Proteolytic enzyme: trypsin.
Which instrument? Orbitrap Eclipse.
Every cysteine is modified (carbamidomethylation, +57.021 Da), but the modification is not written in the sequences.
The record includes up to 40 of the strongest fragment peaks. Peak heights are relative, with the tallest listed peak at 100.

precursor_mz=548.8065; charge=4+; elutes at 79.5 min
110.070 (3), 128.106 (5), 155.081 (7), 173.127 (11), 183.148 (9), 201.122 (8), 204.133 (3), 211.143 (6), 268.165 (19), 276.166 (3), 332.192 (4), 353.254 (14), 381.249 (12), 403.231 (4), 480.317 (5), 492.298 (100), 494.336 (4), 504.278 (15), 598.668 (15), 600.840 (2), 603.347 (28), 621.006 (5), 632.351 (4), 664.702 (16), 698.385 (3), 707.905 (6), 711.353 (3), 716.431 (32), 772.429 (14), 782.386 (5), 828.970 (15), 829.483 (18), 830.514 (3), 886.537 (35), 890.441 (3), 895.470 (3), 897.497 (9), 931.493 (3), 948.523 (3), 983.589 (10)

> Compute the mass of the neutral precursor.
The m/z less the proton mass (1.00728), all multiplied by 4, is 2191.197 Da.

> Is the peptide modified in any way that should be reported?
None.

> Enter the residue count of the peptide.
Number of residues: 19.

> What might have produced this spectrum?
VTPTHIETLLRPSLQTETR
Estimated probability: 99%
Not ruled out: none

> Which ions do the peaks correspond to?
ion	m/z
y17^3	664.70
y14^2	828.97
y15^3	598.67
y13^2	772.43
a2	173.13
y15^2	897.50
b2	201.12
y12^2	707.91
y16^3	632.35
y8	931.49
y18^3	698.39
H immonium	110.07
y2	276.17
y10^2	600.84
Probably mixed in: LPGLLVTAGAGK [z=2] - y2 204.13, b2 211.14, b3 268.17, y4 332.19, b4 381.25, y5 403.23, b5 494.34, y6 504.28, y7 603.35, y8 716.43, y10 886.54, y11 983.59